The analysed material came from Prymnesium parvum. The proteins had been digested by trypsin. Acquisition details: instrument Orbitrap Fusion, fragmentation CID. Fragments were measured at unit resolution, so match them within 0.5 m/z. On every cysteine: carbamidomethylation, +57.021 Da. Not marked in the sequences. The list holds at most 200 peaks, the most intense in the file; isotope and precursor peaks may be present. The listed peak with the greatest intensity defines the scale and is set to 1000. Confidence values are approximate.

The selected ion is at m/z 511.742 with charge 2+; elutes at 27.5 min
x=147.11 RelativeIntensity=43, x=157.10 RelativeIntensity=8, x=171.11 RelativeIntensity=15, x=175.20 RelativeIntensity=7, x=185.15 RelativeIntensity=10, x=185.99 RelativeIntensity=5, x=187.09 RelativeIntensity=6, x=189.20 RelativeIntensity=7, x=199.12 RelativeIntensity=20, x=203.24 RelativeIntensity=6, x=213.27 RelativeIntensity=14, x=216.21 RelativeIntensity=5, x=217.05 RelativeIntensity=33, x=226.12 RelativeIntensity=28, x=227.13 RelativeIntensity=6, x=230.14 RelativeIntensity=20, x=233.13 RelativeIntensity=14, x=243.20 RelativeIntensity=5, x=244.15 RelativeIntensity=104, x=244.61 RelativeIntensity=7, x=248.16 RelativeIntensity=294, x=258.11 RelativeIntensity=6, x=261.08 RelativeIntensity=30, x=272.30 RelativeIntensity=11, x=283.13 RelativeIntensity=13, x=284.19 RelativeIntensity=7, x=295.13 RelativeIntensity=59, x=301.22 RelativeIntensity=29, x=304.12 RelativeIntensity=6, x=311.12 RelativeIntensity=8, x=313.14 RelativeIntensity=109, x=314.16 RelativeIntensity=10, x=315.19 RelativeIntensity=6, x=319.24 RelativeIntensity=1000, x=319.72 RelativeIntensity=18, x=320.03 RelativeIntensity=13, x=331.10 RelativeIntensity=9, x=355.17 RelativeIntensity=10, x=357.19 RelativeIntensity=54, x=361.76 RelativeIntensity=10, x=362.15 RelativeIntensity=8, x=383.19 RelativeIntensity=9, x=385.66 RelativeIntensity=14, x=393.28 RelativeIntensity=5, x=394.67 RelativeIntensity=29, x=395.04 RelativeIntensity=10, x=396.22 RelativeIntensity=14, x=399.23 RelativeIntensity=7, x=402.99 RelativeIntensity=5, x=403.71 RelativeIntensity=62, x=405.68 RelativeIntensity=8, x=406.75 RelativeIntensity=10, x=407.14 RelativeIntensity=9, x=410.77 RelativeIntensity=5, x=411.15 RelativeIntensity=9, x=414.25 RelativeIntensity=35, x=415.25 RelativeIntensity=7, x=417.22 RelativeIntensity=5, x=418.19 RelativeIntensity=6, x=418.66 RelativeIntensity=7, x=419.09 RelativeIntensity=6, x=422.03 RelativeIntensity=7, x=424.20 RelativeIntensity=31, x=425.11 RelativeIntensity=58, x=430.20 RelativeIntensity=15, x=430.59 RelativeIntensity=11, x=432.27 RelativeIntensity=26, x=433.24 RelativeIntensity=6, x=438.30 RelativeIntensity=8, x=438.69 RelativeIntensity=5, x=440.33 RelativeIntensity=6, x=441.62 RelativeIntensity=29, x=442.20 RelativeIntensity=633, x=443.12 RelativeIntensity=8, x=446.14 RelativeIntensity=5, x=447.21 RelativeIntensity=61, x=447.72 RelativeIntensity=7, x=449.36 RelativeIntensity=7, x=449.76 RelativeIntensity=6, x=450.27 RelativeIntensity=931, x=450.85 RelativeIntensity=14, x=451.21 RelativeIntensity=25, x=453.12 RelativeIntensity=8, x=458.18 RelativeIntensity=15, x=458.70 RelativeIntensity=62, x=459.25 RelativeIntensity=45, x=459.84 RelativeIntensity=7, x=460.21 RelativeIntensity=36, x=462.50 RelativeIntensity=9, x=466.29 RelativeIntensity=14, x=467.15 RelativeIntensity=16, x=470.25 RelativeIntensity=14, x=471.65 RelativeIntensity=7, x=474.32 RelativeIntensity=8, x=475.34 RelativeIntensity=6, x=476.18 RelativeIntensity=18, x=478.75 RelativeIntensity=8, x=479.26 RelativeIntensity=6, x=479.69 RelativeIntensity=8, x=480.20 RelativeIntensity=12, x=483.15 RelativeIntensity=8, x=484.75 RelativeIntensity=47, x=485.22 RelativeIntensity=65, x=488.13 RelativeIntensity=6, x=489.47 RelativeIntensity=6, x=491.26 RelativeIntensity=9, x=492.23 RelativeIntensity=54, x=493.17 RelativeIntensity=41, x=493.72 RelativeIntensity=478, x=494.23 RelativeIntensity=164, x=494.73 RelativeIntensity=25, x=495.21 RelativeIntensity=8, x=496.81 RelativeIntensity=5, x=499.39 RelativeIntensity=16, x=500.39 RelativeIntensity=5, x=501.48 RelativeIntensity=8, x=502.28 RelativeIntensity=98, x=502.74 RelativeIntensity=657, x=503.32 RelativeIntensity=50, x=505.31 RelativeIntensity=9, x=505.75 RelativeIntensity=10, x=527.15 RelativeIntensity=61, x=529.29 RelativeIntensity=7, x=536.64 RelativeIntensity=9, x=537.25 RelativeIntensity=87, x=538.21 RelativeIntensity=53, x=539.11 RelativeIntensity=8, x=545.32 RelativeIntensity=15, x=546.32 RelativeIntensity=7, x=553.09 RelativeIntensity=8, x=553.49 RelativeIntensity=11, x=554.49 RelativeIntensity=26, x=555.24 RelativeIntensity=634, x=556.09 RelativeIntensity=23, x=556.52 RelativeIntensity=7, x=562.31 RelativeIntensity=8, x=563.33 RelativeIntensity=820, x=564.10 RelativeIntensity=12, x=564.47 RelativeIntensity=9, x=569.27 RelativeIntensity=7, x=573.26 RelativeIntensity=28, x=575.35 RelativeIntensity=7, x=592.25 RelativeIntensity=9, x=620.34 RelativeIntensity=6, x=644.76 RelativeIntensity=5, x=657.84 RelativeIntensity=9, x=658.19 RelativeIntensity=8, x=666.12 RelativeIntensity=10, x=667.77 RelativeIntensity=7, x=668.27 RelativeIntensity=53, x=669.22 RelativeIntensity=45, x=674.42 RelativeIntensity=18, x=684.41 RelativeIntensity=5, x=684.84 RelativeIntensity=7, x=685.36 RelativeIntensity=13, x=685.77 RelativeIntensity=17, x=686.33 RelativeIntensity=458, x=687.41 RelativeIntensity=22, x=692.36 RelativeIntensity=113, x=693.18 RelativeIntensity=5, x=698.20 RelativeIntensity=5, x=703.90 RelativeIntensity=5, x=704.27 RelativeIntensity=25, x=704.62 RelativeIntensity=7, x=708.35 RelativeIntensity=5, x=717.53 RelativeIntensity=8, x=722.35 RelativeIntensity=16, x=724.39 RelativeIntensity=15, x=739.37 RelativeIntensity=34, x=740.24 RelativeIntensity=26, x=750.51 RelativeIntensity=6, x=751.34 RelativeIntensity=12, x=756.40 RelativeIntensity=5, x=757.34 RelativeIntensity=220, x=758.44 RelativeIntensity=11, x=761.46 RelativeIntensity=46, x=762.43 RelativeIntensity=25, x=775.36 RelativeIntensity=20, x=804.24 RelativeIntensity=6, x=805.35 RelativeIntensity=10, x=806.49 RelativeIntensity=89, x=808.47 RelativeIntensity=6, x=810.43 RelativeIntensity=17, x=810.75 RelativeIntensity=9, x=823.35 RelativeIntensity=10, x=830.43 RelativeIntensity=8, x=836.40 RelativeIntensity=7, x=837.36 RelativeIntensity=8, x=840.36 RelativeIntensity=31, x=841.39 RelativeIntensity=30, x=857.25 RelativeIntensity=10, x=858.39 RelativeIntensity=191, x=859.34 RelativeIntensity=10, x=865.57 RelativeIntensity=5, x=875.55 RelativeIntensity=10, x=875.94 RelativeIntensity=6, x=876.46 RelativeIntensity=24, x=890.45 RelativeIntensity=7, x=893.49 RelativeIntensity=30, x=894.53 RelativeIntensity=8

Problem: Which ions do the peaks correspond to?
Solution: 147.11 (y1+ +K); 248.16 (y2+ +T); 319.24 (y3+ +A); 450.27 (y4+ +M); 563.33 (y5+ +L); 692.36 (y6+ +E); 806.49 (y7+ +N); 403.71 (y7++); 893.49 (y8+ +S); 447.21 (y8++); 217.05 (b2+ +ES); 460.21 (b4+ +NE); 573.26 (b5+ +L); 704.27 (b6+ +M); 775.36 (b7+ +A); 230.14 (y2-H2O+); 301.22 (y3-H2O+); 199.12 (b2-H2O+); 313.14 (b3-H2O+); 442.20 (b4-H2O+); 555.24 (b5-H2O+); 686.33 (b6-H2O+); 757.34 (b7-H2O+); 858.39 (b8-H2O+); 502.74 (parent-H2O++); 443.12 (b4-H2O+ M+1); 556.09 (b5-H2O+ M+1); 693.18 (y6+ M+1); 758.44 (b7-H2O+ M+1); 859.34 (b8-H2O+ M+1); 894.53 (y8+ M+1)

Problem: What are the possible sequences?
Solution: ESNELMATK
Probability correct: 0.99